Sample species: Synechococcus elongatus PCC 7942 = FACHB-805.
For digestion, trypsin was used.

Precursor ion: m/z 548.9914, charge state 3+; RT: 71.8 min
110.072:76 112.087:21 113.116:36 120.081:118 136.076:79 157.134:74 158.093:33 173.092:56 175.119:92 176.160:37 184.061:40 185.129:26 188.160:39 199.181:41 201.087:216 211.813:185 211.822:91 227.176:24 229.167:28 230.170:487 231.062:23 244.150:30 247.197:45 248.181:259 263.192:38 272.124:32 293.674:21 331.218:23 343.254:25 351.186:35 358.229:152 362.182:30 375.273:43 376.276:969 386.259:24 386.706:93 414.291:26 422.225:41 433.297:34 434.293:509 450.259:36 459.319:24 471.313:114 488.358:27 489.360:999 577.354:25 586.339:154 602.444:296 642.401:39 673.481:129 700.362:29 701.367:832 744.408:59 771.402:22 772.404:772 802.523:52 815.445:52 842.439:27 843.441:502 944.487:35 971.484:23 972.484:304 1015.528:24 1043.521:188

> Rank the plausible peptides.
[+229.1629]-QLDDAAEALLK[+229.1629] - firm

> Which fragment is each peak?
m/z 157.134: int(AL-CO)
m/z 173.092: int(AE-CO)
m/z 185.129: int(AL)
m/z 199.181: int(LL-CO)
m/z 201.087: int(AE)
m/z 227.176: int(LL)
m/z 230.170: cleaved tag
m/z 231.062: int(DD)
m/z 272.124: int(AAE)
m/z 358.229: b1
m/z 376.276: y1
m/z 471.313: b2
m/z 489.360: y2
m/z 586.339: b3
m/z 602.444: y3
m/z 673.481: y4
m/z 701.367: b4
m/z 744.408: a5
m/z 772.404: b5
m/z 802.523: y5
m/z 815.445: a6
m/z 843.441: b6
m/z 944.487: a7
m/z 972.484: b7
m/z 1015.528: a8
m/z 1043.521: b8